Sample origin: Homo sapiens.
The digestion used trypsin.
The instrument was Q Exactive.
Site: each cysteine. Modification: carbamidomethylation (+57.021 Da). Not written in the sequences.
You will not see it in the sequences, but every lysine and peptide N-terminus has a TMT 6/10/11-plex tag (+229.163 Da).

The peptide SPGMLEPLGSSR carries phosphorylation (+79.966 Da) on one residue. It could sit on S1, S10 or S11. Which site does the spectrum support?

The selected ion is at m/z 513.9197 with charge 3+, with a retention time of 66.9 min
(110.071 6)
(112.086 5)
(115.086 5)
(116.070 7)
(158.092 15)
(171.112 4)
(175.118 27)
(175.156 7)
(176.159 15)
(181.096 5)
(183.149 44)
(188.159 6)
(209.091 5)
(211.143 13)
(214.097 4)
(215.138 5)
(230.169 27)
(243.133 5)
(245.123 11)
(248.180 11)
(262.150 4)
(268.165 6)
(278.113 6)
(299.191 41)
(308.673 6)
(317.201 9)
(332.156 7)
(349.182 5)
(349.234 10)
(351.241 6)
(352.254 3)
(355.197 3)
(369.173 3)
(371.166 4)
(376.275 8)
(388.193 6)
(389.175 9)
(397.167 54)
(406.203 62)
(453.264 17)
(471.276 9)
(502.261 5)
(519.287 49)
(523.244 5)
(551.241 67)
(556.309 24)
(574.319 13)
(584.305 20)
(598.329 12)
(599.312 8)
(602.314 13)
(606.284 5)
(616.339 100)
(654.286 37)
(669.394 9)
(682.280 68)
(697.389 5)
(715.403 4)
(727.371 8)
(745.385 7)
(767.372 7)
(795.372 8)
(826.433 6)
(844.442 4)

The modified residue is S1: S(ph)PGMLEPLGSSR. The modification must be on S1, not on S10, to fit b3 at 551.241, y6 at 616.339 and b4 at 682.280. The signal assigned to b3 at 551.241, y6 at 616.339 and b4 at 682.280 is compatible with S1 and not with S11.

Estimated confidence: confident, 99%
Fragment annotation:
| m/z | ion |
|---|---|
| 175.118 | y1 |
| 262.150 | y2 |
| 349.182 | y3 |
| 406.203 | y4 |
| 519.287 | y5 |
| 616.339 | y6 |
| 308.673 | y6++ |
| 745.385 | y7 |
| 397.167 | b1 |
| 551.241 | b3 |
| 682.280 | b4 |
| 795.372 | b5 |
| 158.092 | y1-NH3 |
| 245.123 | y2-NH3 |
| 332.156 | y3-NH3 |
| 388.193 | y4-H2O |
| 389.175 | y4-NH3 |
| 502.261 | y5-NH3 |
| 598.329 | y6-H2O |
| 599.312 | y6-NH3 |
| 727.371 | y7-H2O |
| 453.264 | b3-H3PO4 |
| 584.305 | b4-H3PO4 |
| 697.389 | b5-H3PO4 |
| 826.433 | b6-H3PO4 |
| 369.173 | a1 |
| 523.244 | a3 |
| 654.286 | a4 |
| 767.372 | a5 |
| 171.112 | int LG |
| 183.149 | int PL-CO |
| 211.143 | int PL |
| 215.138 | int LE-CO |
| 243.133 | int LE |
| 268.165 | int PLG |
| 355.197 | int PLGS |
| 112.086 | imm R-NH3 |
| 230.169 | tag ion |